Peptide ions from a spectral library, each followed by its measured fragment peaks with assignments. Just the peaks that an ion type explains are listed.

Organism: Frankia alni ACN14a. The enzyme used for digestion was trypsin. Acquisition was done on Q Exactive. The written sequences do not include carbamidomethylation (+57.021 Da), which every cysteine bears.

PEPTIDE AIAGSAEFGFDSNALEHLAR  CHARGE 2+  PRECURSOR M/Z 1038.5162
m/z=157.134 | RelativeIntensity=28 | assignment=a2
m/z=175.119 | RelativeIntensity=23 | assignment=y1
m/z=185.129 | RelativeIntensity=24 | assignment=b2
m/z=198.087 | RelativeIntensity=10 | assignment=int. AGS-H2O
m/z=201.087 | RelativeIntensity=7 | assignment=int. AE
m/z=205.097 | RelativeIntensity=5 | assignment=int. FG
m/z=216.098 | RelativeIntensity=10 | assignment=int. AGS
m/z=242.150 | RelativeIntensity=8 | assignment=int. IAG
m/z=246.156 | RelativeIntensity=23 | assignment=y2
m/z=256.166 | RelativeIntensity=8 | assignment=b3
m/z=287.136 | RelativeIntensity=10 | assignment=int. AGSA
m/z=288.119 | RelativeIntensity=5 | assignment=int. SAE
m/z=313.186 | RelativeIntensity=7 | assignment=b4
m/z=345.142 | RelativeIntensity=7 | assignment=int. GSAE
m/z=348.155 | RelativeIntensity=4 | assignment=int. AEF
m/z=359.241 | RelativeIntensity=17 | assignment=y3
m/z=372.225 | RelativeIntensity=6 | assignment=a5
m/z=382.208 | RelativeIntensity=5 | assignment=b5-H2O
m/z=400.221 | RelativeIntensity=9 | assignment=b5
m/z=443.261 | RelativeIntensity=4 | assignment=a6
m/z=453.245 | RelativeIntensity=7 | assignment=b6-H2O
m/z=471.256 | RelativeIntensity=6 | assignment=b6
m/z=496.300 | RelativeIntensity=39 | assignment=y4
m/z=572.301 | RelativeIntensity=5 | assignment=a7
m/z=582.288 | RelativeIntensity=6 | assignment=b7-H2O
m/z=600.302 | RelativeIntensity=7 | assignment=b7
m/z=625.343 | RelativeIntensity=22 | assignment=y5
m/z=665.329 | RelativeIntensity=5 | assignment=y12^2
m/z=738.428 | RelativeIntensity=14 | assignment=y6
m/z=738.867 | RelativeIntensity=10 | assignment=y13^2
m/z=809.467 | RelativeIntensity=12 | assignment=y7
m/z=910.936 | RelativeIntensity=7 | assignment=y17^2
m/z=923.509 | RelativeIntensity=12 | assignment=y8
m/z=937.452 | RelativeIntensity=4 | assignment=y18-H2O^2
m/z=946.454 | RelativeIntensity=12 | assignment=y18^2
m/z=1010.539 | RelativeIntensity=55 | assignment=y9
m/z=1029.516 | RelativeIntensity=4 | assignment=precursor-H2O^2
m/z=1030.000 | RelativeIntensity=7 | assignment=precursor-NH3^2
m/z=1125.567 | RelativeIntensity=40 | assignment=y10
m/z=1272.634 | RelativeIntensity=27 | assignment=y11
m/z=1311.637 | RelativeIntensity=4 | assignment=y12-H2O
m/z=1312.634 | RelativeIntensity=6 | assignment=y12-NH3
m/z=1329.657 | RelativeIntensity=100 | assignment=y12
m/z=1476.725 | RelativeIntensity=68 | assignment=y13
m/z=1588.754 | RelativeIntensity=8 | assignment=y14-NH3
m/z=1605.772 | RelativeIntensity=31 | assignment=y14
m/z=1676.806 | RelativeIntensity=18 | assignment=y15
m/z=1820.870 | RelativeIntensity=11 | assignment=y17
m/z=1891.908 | RelativeIntensity=8 | assignment=y18
P(correct): 99%

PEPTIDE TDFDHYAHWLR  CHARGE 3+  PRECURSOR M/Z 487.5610
m/z=110.072 | RelativeIntensity=85 | assignment=immonium H
m/z=112.087 | RelativeIntensity=8 | assignment=immonium R-NH3
m/z=120.081 | RelativeIntensity=58 | assignment=immonium F
m/z=136.076 | RelativeIntensity=16 | assignment=immonium Y
m/z=158.092 | RelativeIntensity=13 | assignment=y1-NH3
m/z=159.092 | RelativeIntensity=28 | assignment=immonium W
m/z=175.119 | RelativeIntensity=100 | assignment=y1
m/z=189.087 | RelativeIntensity=26 | assignment=a2
m/z=217.081 | RelativeIntensity=24 | assignment=b2
m/z=229.133 | RelativeIntensity=11 | assignment=y3-NH3^2
m/z=288.203 | RelativeIntensity=17 | assignment=y2
m/z=400.161 | RelativeIntensity=14 | assignment=int. FDH
m/z=474.285 | RelativeIntensity=35 | assignment=y3
m/z=491.754 | RelativeIntensity=33 | assignment=y7^2
m/z=549.268 | RelativeIntensity=14 | assignment=y8^2
m/z=611.344 | RelativeIntensity=24 | assignment=y4
m/z=622.800 | RelativeIntensity=16 | assignment=y9^2
m/z=680.313 | RelativeIntensity=15 | assignment=y10^2
m/z=682.379 | RelativeIntensity=49 | assignment=y5
m/z=845.442 | RelativeIntensity=52 | assignment=y6
P(correct): 99%

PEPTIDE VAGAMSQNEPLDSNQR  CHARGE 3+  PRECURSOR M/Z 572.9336
m/z=129.066 | RelativeIntensity=4 | assignment=int. AG
m/z=143.118 | RelativeIntensity=20 | assignment=a2
m/z=158.093 | RelativeIntensity=3 | assignment=y1-NH3
m/z=171.113 | RelativeIntensity=18 | assignment=b2
m/z=175.119 | RelativeIntensity=25 | assignment=y1
m/z=183.149 | RelativeIntensity=17 | assignment=int. PL-CO
m/z=200.104 | RelativeIntensity=6 | assignment=int. AGA
m/z=200.139 | RelativeIntensity=14 | assignment=a3
m/z=211.144 | RelativeIntensity=8 | assignment=int. PL
m/z=216.098 | RelativeIntensity=10 | assignment=int. SQ
m/z=226.082 | RelativeIntensity=9 | assignment=int. NE-H2O
m/z=228.135 | RelativeIntensity=14 | assignment=b3
m/z=243.109 | RelativeIntensity=2 | assignment=int. QN
m/z=244.093 | RelativeIntensity=8 | assignment=int. NE
m/z=271.176 | RelativeIntensity=6 | assignment=a4
m/z=299.171 | RelativeIntensity=11 | assignment=b4
m/z=303.177 | RelativeIntensity=3 | assignment=y2
m/z=326.171 | RelativeIntensity=5 | assignment=int. PLD
m/z=330.142 | RelativeIntensity=4 | assignment=int. SQN
m/z=331.143 | RelativeIntensity=5 | assignment=int. AGAM
m/z=347.138 | RelativeIntensity=3 | assignment=int. MSQ
m/z=402.218 | RelativeIntensity=5 | assignment=a5
m/z=415.212 | RelativeIntensity=20 | assignment=y7^2
m/z=417.220 | RelativeIntensity=5 | assignment=y3
m/z=430.212 | RelativeIntensity=6 | assignment=b5
m/z=459.184 | RelativeIntensity=4 | assignment=int. SQNE
m/z=504.252 | RelativeIntensity=36 | assignment=y4
m/z=602.257 | RelativeIntensity=3 | assignment=y5-NH3
m/z=619.280 | RelativeIntensity=44 | assignment=y5
m/z=732.364 | RelativeIntensity=21 | assignment=y6
m/z=759.350 | RelativeIntensity=5 | assignment=b8
m/z=811.410 | RelativeIntensity=4 | assignment=y7-H2O
m/z=812.395 | RelativeIntensity=6 | assignment=y7-NH3
m/z=829.416 | RelativeIntensity=100 | assignment=y7
m/z=940.451 | RelativeIntensity=4 | assignment=y8-H2O
m/z=958.458 | RelativeIntensity=5 | assignment=y8
m/z=1072.508 | RelativeIntensity=5 | assignment=y9
P(correct): 90%

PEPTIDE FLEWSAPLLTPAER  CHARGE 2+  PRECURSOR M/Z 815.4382
m/z=120.081 | RelativeIntensity=18 | assignment=immonium F
m/z=159.077 | RelativeIntensity=1 | assignment=int. SA
m/z=159.092 | RelativeIntensity=12 | assignment=immonium W
m/z=169.097 | RelativeIntensity=2 | assignment=int. AP
m/z=171.113 | RelativeIntensity=3 | assignment=int. TP-CO
m/z=175.119 | RelativeIntensity=10 | assignment=y1
m/z=181.097 | RelativeIntensity=2 | assignment=int. TP-H2O
m/z=183.149 | RelativeIntensity=2 | assignment=int. PL-CO
m/z=187.144 | RelativeIntensity=2 | assignment=int. LT-CO
m/z=197.129 | RelativeIntensity=3 | assignment=int. LT-H2O
m/z=199.108 | RelativeIntensity=2 | assignment=int. TP
m/z=211.144 | RelativeIntensity=3 | assignment=int. PL
m/z=215.139 | RelativeIntensity=2 | assignment=int. LT
m/z=233.165 | RelativeIntensity=34 | assignment=a2
m/z=243.134 | RelativeIntensity=6 | assignment=int. LE
m/z=261.160 | RelativeIntensity=29 | assignment=b2
m/z=288.135 | RelativeIntensity=8 | assignment=int. EW-CO
m/z=298.118 | RelativeIntensity=3 | assignment=int. EW-H2O
m/z=316.128 | RelativeIntensity=4 | assignment=int. EW
m/z=324.229 | RelativeIntensity=2 | assignment=int. PLL
m/z=362.207 | RelativeIntensity=1 | assignment=a3
m/z=385.150 | RelativeIntensity=4 | assignment=int. EWS-H2O
m/z=390.203 | RelativeIntensity=16 | assignment=b3
m/z=403.162 | RelativeIntensity=2 | assignment=int. EWS
m/z=425.276 | RelativeIntensity=2 | assignment=int. PLLT
m/z=429.213 | RelativeIntensity=2 | assignment=int. LEW
m/z=448.762 | RelativeIntensity=4 | assignment=y8^2
m/z=455.224 | RelativeIntensity=5 | assignment=y4-NH3
m/z=472.252 | RelativeIntensity=17 | assignment=y4
m/z=573.300 | RelativeIntensity=12 | assignment=y5
m/z=576.285 | RelativeIntensity=3 | assignment=b4
m/z=686.385 | RelativeIntensity=8 | assignment=y6
m/z=716.336 | RelativeIntensity=2 | assignment=b6-H2O
m/z=734.350 | RelativeIntensity=2 | assignment=b6
m/z=799.472 | RelativeIntensity=3 | assignment=y7
m/z=878.506 | RelativeIntensity=1 | assignment=y8-H2O
m/z=879.498 | RelativeIntensity=3 | assignment=y8-NH3
m/z=896.521 | RelativeIntensity=100 | assignment=y8
m/z=967.558 | RelativeIntensity=26 | assignment=y9
m/z=1036.571 | RelativeIntensity=2 | assignment=y10-H2O
m/z=1054.590 | RelativeIntensity=39 | assignment=y10
m/z=1240.669 | RelativeIntensity=19 | assignment=y11
m/z=1351.697 | RelativeIntensity=1 | assignment=y12-H2O
m/z=1369.713 | RelativeIntensity=8 | assignment=y12
P(correct): 99%